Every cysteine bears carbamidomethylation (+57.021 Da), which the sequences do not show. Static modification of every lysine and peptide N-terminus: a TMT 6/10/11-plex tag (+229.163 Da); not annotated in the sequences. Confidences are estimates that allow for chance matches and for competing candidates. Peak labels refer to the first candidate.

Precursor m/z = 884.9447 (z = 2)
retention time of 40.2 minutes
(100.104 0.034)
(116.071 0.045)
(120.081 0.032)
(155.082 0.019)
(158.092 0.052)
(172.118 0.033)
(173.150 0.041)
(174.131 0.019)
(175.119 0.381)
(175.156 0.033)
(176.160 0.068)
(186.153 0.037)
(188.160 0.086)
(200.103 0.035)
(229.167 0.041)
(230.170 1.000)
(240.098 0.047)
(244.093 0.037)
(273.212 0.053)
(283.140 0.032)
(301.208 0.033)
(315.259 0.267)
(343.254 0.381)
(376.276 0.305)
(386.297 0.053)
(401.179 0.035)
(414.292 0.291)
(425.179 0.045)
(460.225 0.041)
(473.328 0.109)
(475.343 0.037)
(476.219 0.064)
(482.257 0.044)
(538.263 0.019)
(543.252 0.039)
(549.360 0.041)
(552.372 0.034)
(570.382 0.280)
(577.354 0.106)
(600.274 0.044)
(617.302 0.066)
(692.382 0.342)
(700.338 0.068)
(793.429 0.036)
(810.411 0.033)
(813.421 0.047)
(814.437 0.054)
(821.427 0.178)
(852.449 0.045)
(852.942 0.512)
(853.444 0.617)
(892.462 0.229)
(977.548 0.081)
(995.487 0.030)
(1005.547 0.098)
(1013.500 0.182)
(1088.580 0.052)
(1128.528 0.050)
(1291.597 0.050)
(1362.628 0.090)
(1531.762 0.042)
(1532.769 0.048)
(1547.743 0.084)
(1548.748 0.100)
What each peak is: 158.092: y(1)-NH3; 175.119: y(1); 230.170: intact tag; 315.259: a(1); 343.254: b(1); 386.297: a(2); 401.179: y(3)-NH3; 414.292: b(2); 460.225: int IM(ox)AQ; 549.360: a(3); 577.354: b(3); 600.274: y(5)-NH3; 617.302: y(5); 692.382: b(4); 700.338: y(6)-CH4SO; 793.429: a(5); 813.421: y(7)-CH4SO; 821.427: b(5); 852.942: precursor-CH4SO 2+; 853.444: precursor-CH4SO 2+ M+1; 892.462: b(6); 977.548: a(7); 1005.547: b(7); 1013.500: y(9)-CH4SO; 1088.580: b(8)-CH4SO; 1128.528: y(10)-CH4SO; 1291.597: y(11)-CH4SO; 1362.628: y(12)-CH4SO
Shortlist:
1. LAYDEAIM(ox)AQQDR, probability 99%
Precursor mass error: +4.8 ppm
Explained intensity: 72%
Bonds covered: 9 of 12
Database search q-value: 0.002
Stretches of unproven order: A9-D12

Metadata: Sample species: Mus musculus. The sample: strain: C57BL/6 background; material: tibialis anterior muscle; health: mixed: healthy and Duchenne muscular dystrophy models; multiplexed genotypes: wild type, mdx, mdx52 (3 mice each); fraction: IEF fraction 17. The digesting enzyme was trypsin. The measurements used Q Exactive as the mass spectrometer and HCD for fragmentation.